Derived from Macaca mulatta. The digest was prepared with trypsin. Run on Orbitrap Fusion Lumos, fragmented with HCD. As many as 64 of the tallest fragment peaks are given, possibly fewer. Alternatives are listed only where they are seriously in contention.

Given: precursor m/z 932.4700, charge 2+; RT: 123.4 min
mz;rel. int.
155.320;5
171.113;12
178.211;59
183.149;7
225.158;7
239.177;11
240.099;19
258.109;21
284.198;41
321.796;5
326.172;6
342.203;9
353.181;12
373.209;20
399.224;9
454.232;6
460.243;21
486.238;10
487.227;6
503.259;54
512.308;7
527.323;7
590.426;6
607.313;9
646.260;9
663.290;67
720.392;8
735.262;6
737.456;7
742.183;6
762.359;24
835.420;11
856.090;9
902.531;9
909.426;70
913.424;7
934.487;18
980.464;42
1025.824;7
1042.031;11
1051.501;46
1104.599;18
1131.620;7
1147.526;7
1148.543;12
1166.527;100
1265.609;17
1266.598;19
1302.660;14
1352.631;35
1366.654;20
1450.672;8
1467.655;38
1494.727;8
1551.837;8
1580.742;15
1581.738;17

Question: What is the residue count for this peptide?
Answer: Residue count: 18.

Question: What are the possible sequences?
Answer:
  GIILDSVDAAFVC(+57.02)PGSSR, probability 0.99

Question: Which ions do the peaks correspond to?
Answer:
m/z 503.259: y5
m/z 663.290: y6
m/z 762.359: y7
m/z 909.426: y8
m/z 980.464: y9
m/z 1051.501: y10
m/z 1166.527: y11
m/z 1352.631: y13
m/z 1467.655: y14
m/z 1580.742: y15
m/z 171.113: b2
m/z 284.198: b3
m/z 512.308: b5
m/z 646.260: y6-17
m/z 258.109: int(DAA)
m/z 342.203: int(ILD)
m/z 1581.738: y15 13C

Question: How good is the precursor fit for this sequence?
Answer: Against the calculated m/z of 932.4671, the error is +3.1 ppm.

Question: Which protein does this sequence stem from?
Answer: Hemopexin (EGK_06541, G7NE15), residues 354 to 371 (shared; other genes: 1).

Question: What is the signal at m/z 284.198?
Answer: m/z 284.198, ion b3, the first 3 residues (GII), charge 1+.